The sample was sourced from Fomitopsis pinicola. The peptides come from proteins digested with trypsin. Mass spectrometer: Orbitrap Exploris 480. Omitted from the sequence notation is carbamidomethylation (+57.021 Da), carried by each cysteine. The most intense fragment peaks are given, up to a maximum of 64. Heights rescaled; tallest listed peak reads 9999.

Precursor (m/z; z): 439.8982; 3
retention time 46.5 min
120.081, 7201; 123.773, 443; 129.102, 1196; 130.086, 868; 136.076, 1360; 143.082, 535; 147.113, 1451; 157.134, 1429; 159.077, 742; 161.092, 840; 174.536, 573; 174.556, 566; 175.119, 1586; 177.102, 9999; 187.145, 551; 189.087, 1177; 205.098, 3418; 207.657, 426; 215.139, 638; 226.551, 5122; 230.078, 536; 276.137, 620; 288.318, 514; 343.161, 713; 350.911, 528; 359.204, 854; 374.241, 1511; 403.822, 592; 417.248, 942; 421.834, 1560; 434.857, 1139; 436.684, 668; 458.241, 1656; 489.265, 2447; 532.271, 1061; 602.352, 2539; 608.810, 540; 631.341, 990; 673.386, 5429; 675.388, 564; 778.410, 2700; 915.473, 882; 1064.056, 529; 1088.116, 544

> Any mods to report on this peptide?
No reportable modification.

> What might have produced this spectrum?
{"TSTLHFVDIER": 0.99}

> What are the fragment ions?
120.081 imm F, 161.092 a2, 175.119 y1, 189.087 b2, 417.248 y3, 458.241 y7(2+), 532.271 y4, 608.810 y10(2+), 631.341 y5, 778.410 y6, 915.473 y7
Probably mixed in: GFAIDGGLK (2+), giving 147.113 y1, 205.098 b2, 276.137 b3, 374.241 y4, 489.265 y5, 602.352 y6, 673.386 y7